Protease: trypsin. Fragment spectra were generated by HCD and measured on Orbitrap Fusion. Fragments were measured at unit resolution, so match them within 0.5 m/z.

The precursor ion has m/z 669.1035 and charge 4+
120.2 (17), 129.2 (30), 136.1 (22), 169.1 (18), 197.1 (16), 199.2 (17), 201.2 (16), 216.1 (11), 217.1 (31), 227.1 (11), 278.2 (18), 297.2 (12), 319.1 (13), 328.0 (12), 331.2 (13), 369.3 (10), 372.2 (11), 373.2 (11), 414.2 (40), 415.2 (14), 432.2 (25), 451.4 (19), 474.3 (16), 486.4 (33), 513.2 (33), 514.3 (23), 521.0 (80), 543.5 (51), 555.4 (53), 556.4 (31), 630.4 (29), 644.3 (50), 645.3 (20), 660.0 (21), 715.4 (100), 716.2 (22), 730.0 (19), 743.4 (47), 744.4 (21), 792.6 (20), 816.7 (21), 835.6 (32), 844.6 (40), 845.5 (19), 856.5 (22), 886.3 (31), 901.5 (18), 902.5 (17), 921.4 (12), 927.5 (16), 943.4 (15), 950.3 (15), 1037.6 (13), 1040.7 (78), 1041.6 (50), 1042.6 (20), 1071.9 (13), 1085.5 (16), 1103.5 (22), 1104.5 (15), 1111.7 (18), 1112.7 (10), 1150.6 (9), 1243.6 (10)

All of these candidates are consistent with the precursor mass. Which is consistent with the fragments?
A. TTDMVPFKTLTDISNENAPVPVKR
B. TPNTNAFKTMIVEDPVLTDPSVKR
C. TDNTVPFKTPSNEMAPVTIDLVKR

It is C, TDNTVPFKTPSNEMAPVTIDLVKR.

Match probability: 99%
Peaks accounted for: imm F 120.2; b(2)-H2O 199.2; b(2) 217.1; b(3) 331.2; b(4)-H2O 414.2; b(4) 432.2; b(5)-H2O 513.2; y(9)^2+ 521.0; y(5) 630.4; y(19)^3+ 715.4; y(6) or y(13)^2+ 743.4; y(15)^2+ 835.6; y(7) 844.6; y(7) iso1 845.5; y(16)^2+ 886.3; y(17)^2+ 950.3; y(9) 1040.7; y(9) iso1 1041.6; y(10) 1111.7; y(10) iso1 1112.7